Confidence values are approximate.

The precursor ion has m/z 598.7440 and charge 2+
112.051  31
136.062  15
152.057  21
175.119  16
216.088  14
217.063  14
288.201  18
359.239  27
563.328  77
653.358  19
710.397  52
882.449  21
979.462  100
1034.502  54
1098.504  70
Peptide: M(+15.99)S(+79.97)GDFGFALR
Est. probability: 99%
Alternative assignments: none found
Mods: oxidation on M1 and phosphorylation on S2
Error: +0.1 ppm
Explained intensity: 41%
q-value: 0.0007
Neutral mass: 1195.473 Da
Labelled peaks: 175.12 [y1], 288.20 [y2], 359.24 [y3], 563.33 [y5], 710.40 [y6], 882.45 [y8], 217.06 [b2-H3PO4]

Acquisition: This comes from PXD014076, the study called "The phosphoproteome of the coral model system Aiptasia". Biological source: Exaiptasia diaphana. Phosphoproteomics of the sea anemone Aiptasia comparing aposymbiotic (symbiont-free) and symbiotic anemones. The proteins were cleaved with trypsin. Fragment peaks have been charge-reduced to 1+ wherever their charge could be determined.